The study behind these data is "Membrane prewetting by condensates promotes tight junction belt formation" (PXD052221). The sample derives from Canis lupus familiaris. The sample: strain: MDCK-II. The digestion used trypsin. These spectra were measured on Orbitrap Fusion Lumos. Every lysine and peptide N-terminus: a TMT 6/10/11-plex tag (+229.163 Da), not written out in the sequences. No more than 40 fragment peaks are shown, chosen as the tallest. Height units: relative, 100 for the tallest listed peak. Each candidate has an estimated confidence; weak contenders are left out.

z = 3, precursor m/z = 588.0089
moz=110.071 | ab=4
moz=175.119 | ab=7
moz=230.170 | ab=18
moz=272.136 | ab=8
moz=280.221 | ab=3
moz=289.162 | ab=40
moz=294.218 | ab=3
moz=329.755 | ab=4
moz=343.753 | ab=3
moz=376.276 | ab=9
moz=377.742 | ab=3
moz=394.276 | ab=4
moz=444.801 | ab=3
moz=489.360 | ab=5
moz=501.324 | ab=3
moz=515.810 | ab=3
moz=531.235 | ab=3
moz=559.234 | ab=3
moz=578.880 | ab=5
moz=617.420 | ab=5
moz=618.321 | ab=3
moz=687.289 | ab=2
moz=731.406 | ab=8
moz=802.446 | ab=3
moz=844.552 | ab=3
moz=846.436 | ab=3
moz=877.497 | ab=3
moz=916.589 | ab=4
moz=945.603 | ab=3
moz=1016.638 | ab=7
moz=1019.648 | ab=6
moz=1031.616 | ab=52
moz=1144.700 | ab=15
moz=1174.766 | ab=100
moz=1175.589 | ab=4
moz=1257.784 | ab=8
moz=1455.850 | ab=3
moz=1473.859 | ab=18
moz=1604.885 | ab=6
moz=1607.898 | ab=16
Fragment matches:
- 175.12: y1 +R
- 289.16: y2 +N
- 618.32: y5 +LTD
- 731.41: y6 +L
- 846.44: y7 +D
- 1175.59: y10 +VTE
- 294.22: b1^2+ +K
- 343.75: b2^2+ +V
- 394.28: b3^2+ +T
- 916.59: b4 +E
- 1031.62: b5 +D
- 1144.70: b6 +L
- 1257.78: b7 +L
- 1473.86: b9 +TD
- 272.14: y2-NH3
- 1455.85: b9-H2O
- 230.17: cleaved tag
Proposed peptide: KVTEDLLTDNR (prob. 99%)
Calculated mass: 1761.0038 Da; Error: +0.6 ppm; Intensity explained: 50%; Backbone bonds with an ion: 9 of 10; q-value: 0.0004; Protein: Signal recognition particle subunit SRP68 (SRP68, Q00004); Organism: Canis lupus; Observed mass: 1761.005 Da